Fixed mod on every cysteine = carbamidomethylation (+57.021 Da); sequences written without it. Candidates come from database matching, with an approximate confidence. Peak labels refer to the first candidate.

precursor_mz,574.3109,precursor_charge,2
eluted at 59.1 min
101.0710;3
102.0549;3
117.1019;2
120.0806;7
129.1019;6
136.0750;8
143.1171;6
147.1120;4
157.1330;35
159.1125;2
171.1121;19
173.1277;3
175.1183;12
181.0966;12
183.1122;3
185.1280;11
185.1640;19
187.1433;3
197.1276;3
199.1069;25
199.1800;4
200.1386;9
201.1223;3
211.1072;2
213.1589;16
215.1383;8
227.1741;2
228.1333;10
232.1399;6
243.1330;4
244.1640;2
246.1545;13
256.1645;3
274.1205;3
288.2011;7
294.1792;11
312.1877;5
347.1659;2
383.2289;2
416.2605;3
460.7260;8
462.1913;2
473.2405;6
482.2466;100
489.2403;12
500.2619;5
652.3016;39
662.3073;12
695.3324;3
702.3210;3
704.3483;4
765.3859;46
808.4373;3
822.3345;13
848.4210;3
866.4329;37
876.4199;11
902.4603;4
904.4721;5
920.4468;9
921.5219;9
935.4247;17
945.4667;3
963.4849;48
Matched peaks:
102.0549,imm E
136.0750,imm Y
157.1330,a2+
171.1121,internal PT-CO
175.1183,y1+
181.0966,internal PT-H2O
185.1280,b2+
187.1433,internal TL-CO
197.1276,internal TL-H2O
199.1069,internal PT
215.1383,internal TL
246.1545,y2+
383.2289,b4+
473.2405,y8-H2O++
482.2466,y8++
489.2403,y4+
652.3016,y5+
765.3859,y6+
848.4210,y7-H2O+
866.4329,y7+
902.4603,b8+
945.4667,y8-H2O+
963.4849,y8+
Putative IDs:
- ALPTLYNEAR	0.99
Mods: none; Formula: C51H82N14O16; Error: +3.4 ppm; Explained intensity: 64%; Cleavages seen: 7 of 9; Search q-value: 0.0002; Protein: ABC transporter domain-containing protein (AXG93_673s1320, A0A176WKS9); Taxon: Marchantia polymorpha

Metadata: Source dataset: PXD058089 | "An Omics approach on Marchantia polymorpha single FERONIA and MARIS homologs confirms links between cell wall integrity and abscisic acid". Sample from Marchantia polymorpha. Sample conditions: run type: fraction series; material: thallus with rhizoids; pooled conditions: Tak-1, Tak-2, Mpfer-1, Mpmri-1; extract: strong cation exchange fractionation; fraction: SCX fraction 5. Digestion: trypsin. The spectra come from Q Exactive Plus, and fragmentation was by HCD.